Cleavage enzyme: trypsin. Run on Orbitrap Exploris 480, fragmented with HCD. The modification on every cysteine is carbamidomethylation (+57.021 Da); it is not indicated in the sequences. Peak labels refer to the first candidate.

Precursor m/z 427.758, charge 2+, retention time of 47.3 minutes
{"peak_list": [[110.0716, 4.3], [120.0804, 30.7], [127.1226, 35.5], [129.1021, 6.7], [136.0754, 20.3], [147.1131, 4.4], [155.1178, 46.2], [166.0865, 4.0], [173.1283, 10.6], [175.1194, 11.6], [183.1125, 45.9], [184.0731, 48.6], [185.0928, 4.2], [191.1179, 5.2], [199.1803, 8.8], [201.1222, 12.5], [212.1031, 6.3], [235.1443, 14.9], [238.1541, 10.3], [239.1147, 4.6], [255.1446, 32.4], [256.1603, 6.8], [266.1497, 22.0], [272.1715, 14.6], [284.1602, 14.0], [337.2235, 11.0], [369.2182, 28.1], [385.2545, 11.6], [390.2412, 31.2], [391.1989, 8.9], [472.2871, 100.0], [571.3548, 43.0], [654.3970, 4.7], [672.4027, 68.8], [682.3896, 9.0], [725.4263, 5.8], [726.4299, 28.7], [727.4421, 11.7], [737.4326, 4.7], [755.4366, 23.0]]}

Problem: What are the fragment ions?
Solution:
175.1194 y1
272.1715 y2
472.2871 y4
571.3548 y5
755.4366 y7
284.1602 b3
255.1446 y2-17
737.4326 y7-18
369.2182 y7-18(2+)
266.1497 b3-18

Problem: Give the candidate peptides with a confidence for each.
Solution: VPSVLSPR, 0.95

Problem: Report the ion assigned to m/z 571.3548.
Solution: At m/z 571.3548 the ion is y5, which denotes the last 5 residues (VLSPR), charge 1+.